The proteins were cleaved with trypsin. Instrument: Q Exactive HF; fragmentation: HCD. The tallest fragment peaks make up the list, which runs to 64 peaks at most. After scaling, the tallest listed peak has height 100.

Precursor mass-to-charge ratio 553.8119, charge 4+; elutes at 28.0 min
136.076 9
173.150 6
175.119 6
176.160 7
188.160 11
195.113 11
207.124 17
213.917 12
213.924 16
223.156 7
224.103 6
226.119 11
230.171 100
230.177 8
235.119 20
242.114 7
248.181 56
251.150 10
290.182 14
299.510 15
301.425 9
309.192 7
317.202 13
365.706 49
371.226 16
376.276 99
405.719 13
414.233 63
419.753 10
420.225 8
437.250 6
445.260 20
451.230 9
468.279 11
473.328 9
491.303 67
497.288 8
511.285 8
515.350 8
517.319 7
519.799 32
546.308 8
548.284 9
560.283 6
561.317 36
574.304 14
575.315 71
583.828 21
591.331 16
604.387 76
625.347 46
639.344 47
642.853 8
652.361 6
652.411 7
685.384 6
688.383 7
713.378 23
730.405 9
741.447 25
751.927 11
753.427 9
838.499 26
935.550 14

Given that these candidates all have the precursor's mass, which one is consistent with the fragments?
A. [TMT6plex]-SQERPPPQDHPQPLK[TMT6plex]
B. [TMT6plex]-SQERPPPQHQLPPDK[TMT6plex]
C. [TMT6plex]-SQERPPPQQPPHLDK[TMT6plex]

Choice C, [TMT6plex]-SQERPPPQQPPHLDK[TMT6plex].

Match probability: 99%
Peak annotations:
internal PP: 195.113
internal PH-CO: 207.124
internal HL-CO: 223.156
internal PQ: 226.119
intact tag: 230.171
internal PH: 235.119
internal HL: 251.150
b1: 317.202
b4(2+): 365.706
y4(2+): 371.226
y1: 376.276
b5-NH3(2+): 405.719
b5(2+): 414.233
y5(2+): 419.753
internal PPPQ: 420.225
b2: 445.260
internal PPQQ: 451.230
y6(2+): 468.279
y2: 491.303
b7(2+): 511.285
a3: 546.308
internal PPPQQ: 548.284
internal PPHLD: 560.283
b3: 574.304
b8(2+): 575.315
y3: 604.387
b9(2+): 639.344
b4-NH3: 713.378
b4: 730.405
y4: 741.447
y5: 838.499
y6: 935.550